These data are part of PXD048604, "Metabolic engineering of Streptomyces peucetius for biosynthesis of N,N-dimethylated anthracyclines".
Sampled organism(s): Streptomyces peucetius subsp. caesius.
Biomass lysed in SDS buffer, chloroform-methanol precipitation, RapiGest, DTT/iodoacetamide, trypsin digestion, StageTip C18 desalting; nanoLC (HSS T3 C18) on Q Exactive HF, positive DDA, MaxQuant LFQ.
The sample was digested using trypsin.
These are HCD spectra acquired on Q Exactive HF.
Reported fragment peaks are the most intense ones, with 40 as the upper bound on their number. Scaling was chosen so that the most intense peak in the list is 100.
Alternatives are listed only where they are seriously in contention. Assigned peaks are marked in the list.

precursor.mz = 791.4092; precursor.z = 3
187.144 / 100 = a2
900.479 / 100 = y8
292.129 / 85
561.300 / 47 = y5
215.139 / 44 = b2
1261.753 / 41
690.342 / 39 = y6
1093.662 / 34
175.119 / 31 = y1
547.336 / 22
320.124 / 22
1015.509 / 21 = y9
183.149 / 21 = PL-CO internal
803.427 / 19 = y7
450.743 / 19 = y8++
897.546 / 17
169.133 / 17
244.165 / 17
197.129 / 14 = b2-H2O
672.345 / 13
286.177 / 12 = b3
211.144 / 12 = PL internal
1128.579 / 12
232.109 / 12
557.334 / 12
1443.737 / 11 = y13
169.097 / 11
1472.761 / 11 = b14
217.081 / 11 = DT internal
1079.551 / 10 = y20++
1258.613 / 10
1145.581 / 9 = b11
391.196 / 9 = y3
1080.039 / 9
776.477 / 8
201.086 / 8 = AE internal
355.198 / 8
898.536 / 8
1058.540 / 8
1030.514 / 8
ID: TLAEDTGLKTDVLDPLEGITDR [90%]
Mods: none
Elemental formula: C101H170N26O39
Precursor error: -2.6 ppm
Explained intensity: 59%
Backbone bonds with an ion: 11 of 21
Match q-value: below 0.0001
Measured neutral mass: 2371.206 Da